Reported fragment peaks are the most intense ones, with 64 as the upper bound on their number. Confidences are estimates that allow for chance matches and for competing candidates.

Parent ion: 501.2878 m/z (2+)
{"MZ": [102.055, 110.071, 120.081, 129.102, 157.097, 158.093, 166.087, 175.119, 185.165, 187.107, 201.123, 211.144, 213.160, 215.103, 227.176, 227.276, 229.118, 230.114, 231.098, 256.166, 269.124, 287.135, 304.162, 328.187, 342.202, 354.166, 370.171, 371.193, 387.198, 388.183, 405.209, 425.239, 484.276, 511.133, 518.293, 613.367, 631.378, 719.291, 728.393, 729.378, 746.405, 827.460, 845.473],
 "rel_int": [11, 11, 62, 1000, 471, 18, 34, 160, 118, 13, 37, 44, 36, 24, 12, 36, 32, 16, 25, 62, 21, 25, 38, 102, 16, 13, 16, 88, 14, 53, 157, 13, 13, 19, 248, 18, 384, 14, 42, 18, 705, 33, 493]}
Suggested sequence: [Carbamyl]-IVDLLTER [0.85]
Modifications: carbamylation on the N-terminus; Molecular formula: C43H76N12O15; Calculated mass: 1000.5553 Da; Intensity explained: 90%; Cleavages seen: 7 of 7; Precursor neutral mass: 1000.561 Da; Residues whose order the peaks leave open: none
Interpreted peaks:
- E immonium, 102.055
- a1, 129.102
- b1, 157.097
- y1-NH3, 158.093
- y1, 175.119
- int(VD-CO), 187.107
- int(DL-CO), 201.123
- int(VD), 215.103
- int(LL), 227.176
- int(DL), 229.118
- int(TE), 231.098
- b2, 256.166
- y2-NH3, 287.135
- y2, 304.162
- int(VDL), 328.187
- int(DLL), 342.202
- b3, 371.193
- y3-H2O, 387.198
- y3-NH3, 388.183
- y3, 405.209
- b4, 484.276
- y4, 518.293
- y5-H2O, 613.367
- y5, 631.378
- y6-H2O, 728.393
- y6-NH3, 729.378
- y6, 746.405
- y7, 845.473

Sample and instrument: Proteolytic enzyme: trypsin. Peptides were fragmented with HCD.